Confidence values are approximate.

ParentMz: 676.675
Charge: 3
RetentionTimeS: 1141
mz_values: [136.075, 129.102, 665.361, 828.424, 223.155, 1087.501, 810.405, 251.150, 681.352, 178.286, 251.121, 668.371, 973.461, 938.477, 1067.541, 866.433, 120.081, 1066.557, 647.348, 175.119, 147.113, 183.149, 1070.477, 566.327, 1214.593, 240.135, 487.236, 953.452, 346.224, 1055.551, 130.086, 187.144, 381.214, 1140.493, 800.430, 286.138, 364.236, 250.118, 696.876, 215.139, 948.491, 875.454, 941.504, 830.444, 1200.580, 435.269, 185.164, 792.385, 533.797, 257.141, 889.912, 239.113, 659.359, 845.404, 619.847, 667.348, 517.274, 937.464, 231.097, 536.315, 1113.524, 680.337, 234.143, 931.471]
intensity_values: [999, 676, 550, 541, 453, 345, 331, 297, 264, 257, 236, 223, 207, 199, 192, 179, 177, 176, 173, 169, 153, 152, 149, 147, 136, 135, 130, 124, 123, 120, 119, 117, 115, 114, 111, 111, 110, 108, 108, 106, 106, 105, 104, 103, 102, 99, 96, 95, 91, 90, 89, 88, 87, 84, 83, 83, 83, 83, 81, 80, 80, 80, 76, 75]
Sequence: HIIATEYLNYEDGKFSK
Certainty: almost certain, 99%
Modified residues: none
Monoisotopic mass: 2027.0000 Da
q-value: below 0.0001
Protein's organism: Mus musculus
Neutral mass: 2027.003 Da
Order not fixed by the main ion series: H1-I2, G13-K14
Interpreted peaks: [(147.11, "y1"), (234.14, "y2"), (381.21, "y3"), (566.33, "y5"), (681.35, "y6"), (810.41, "y7"), (973.46, "y8"), (487.24, "y8(2+)"), (1087.50, "y9"), (1200.58, "y10"), (251.15, "b2"), (364.24, "b3"), (435.27, "b4"), (536.32, "b5"), (665.36, "b6"), (828.42, "b7"), (941.50, "b8"), (1055.55, "b9"), (129.10, "y1-18"), (130.09, "y1-17"), (792.39, "y7-18"), (1070.48, "y9-17"), (937.46, "y16-17(2+)"), (346.22, "b3-18"), (647.35, "b6-18"), (223.16, "a2"), (800.43, "a7"), (231.10, "internal TE"), (120.08, "immonium F"), (136.08, "immonium Y")]

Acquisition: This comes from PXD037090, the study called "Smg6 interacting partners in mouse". Sample source (organism): Mus musculus. Sample conditions: material: chromatoid body from testis; genotype: Smg6 germ-cell conditional knockout (Ngn3-Cre); extract: DDX4 immunoprecipitation (chromatoid body isolation). Protein digestion was performed with trypsin. Mass spectrometer: LTQ Orbitrap Elite. Fragmentation method: HCD.